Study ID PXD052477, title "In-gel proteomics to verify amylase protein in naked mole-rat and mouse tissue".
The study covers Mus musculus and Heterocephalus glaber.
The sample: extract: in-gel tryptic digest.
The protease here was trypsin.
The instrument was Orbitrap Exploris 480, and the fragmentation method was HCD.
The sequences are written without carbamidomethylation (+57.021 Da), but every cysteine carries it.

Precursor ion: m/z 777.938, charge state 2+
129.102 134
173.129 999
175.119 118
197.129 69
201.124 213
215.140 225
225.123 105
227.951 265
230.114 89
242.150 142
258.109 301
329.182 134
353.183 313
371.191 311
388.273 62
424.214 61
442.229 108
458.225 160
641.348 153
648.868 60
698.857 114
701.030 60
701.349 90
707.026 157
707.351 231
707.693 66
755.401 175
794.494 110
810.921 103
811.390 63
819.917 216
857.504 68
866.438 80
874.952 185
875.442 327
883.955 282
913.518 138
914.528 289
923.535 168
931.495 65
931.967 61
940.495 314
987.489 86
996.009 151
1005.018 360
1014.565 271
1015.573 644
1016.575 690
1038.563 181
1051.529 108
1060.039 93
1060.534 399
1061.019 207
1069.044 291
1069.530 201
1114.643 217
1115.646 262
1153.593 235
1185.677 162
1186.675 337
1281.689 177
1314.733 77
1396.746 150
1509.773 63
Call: EIQAVTGNQQVLVR (99%)
Modifications: none | Formula: C66H115N21O22 | Calculated mass: 1553.8526 Da | Intensity explained: 17% | Backbone bonds with an ion: 7 of 13 | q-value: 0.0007 | Residues whose order the peaks leave open: E1-Q3, G7-Q10, V11-L12
Annotated peaks:
y1 175.119
a2 215.140
b2-H2O 225.123
b3-H2O 353.183
b3 371.191
b4-H2O 424.214
b4 442.229
y8 913.518
y9 1014.565
b10-H2O 1051.529
b10 1069.530
b12 1281.689